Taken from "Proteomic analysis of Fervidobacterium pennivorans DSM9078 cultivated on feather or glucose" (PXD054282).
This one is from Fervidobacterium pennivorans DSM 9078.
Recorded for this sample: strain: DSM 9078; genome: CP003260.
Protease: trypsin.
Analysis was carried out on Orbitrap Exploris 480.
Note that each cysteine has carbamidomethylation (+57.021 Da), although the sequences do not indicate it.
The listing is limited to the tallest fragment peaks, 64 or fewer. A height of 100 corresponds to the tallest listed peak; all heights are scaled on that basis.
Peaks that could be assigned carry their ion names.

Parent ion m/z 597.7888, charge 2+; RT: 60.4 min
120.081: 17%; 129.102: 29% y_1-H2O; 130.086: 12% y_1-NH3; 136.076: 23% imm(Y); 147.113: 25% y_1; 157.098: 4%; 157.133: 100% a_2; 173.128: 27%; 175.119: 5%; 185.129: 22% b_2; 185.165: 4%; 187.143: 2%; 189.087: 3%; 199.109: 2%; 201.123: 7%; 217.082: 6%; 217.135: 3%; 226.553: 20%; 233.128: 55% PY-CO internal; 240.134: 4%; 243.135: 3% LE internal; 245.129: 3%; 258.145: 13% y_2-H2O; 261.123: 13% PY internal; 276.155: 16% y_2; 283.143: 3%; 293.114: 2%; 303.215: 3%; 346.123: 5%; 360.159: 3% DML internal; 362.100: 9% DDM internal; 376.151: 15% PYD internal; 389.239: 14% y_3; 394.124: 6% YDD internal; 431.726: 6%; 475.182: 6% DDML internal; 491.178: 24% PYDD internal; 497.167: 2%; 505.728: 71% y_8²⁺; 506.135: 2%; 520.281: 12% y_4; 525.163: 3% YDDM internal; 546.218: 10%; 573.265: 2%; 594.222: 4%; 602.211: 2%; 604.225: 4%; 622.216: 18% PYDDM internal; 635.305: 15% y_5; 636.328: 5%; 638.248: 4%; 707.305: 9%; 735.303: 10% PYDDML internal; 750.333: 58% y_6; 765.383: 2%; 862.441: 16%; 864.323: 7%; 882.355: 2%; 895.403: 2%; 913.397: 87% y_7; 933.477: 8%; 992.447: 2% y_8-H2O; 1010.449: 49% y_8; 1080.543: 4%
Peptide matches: {"AIPYDDMLEK": "99%"}
PTMs: none
Elemental formula: C53H83N11O18S
Monoisotopic mass: 1193.5638 Da
Precursor error: -0.7 ppm
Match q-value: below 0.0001
Cleavage: one end was not made by the enzyme